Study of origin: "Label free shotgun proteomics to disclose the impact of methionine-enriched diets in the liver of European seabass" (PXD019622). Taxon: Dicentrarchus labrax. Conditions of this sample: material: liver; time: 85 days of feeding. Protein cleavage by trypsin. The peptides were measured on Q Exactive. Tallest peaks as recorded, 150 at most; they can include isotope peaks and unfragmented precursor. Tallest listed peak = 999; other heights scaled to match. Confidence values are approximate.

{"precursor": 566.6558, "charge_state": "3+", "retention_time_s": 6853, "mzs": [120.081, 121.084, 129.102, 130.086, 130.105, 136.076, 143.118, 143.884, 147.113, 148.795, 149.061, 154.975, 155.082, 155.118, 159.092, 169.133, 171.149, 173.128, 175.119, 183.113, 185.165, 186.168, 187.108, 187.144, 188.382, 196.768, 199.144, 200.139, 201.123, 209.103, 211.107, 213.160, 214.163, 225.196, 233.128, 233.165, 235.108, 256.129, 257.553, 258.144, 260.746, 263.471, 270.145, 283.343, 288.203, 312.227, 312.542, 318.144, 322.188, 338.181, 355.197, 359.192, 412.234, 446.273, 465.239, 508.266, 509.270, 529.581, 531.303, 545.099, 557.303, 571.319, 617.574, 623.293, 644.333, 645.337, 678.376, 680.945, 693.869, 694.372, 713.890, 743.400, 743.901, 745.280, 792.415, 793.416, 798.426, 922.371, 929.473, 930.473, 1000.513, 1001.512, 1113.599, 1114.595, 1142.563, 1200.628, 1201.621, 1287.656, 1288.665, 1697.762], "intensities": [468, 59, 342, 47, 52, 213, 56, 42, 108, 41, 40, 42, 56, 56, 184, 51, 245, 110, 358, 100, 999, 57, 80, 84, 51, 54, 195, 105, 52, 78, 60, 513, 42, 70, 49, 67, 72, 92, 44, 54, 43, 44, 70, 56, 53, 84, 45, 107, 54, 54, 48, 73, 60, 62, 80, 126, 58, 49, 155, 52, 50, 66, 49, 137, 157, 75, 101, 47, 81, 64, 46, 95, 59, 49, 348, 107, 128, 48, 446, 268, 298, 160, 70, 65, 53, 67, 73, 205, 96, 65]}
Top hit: IVVVSSLAHNFGWIR
Match confidence: 0.99
Other candidates: none
Chemical formula: C80H124N22O19; Calculated mass: 1696.9413 Da; Mass error: +2.5 ppm; Share of listed intensity explained: 66%; Order not shown by the fragments: I1-V2, G12-W13
Marked peaks:
y1	175.119
y2	288.203
y4	531.303
y5	678.376
y6	792.415
y7	929.473
y7^2	465.239
y8	1000.513
y9	1113.599
y9^2	557.303
y10	1200.628
y11	1287.656
y11^2	644.333
y12^2	693.869
y13^2	743.400
b2	213.160
b3	312.227
a2	185.165
internal-VV-CO	171.149
internal-SL-CO	173.128
internal-SL-H2O	183.113
internal-VS	187.108
internal-VV	199.144
internal-SL	201.123
internal-AH	209.103
internal-LAH	322.188
internal-SSLA	359.192
Imm-F	120.081
Imm-W	159.092
Imm-F+i	121.084
a2+i	186.168
b2+i	214.163
y12^2+i	694.372
y13^2+i	743.901
y6+i	793.416
y7+i	930.473
y8+i	1001.512
y9+i	1114.595
y10+i	1201.621
y11+i	1288.665